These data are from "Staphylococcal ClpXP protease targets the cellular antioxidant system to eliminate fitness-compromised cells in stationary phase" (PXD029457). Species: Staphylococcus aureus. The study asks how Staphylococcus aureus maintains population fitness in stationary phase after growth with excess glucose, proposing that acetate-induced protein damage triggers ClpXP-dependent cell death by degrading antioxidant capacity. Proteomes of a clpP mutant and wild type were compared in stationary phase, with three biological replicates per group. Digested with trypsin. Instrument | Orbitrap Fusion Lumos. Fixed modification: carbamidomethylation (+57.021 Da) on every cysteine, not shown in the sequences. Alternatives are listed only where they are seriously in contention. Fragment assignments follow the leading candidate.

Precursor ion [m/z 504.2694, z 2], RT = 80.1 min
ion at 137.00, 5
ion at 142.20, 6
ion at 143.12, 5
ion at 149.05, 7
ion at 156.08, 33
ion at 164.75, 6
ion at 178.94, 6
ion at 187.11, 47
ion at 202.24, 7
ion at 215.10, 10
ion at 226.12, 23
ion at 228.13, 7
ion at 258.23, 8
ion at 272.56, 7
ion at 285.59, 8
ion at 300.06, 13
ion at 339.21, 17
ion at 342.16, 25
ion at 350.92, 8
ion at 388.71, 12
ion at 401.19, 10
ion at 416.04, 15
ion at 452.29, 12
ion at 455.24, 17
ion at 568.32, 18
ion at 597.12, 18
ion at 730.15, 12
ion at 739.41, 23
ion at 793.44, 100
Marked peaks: 156.08 y1 +H | 342.16 y2 +W | 455.24 y3 +I | 568.32 y4 +I | 793.44 y6 +PQ | 215.10 b2 +DV | 388.71 y6-NH3++ | 187.11 a2 | 226.12 internal PQ | 339.21 internal PQI | 452.29 internal PQII
Possible sequences:
1. DVPQIIWH | 99%
Mods: none | Precursor error: +0.6 ppm | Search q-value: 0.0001 | Protein: Pyruvate dehydrogenase E1 component subunit alpha (pdhA, P60089) | Position in protein: 106-113 | Measured neutral mass: 1006.524 Da | Termini: one end was not made by the enzyme | Stretches of unproven order: D1-V2, P3-Q4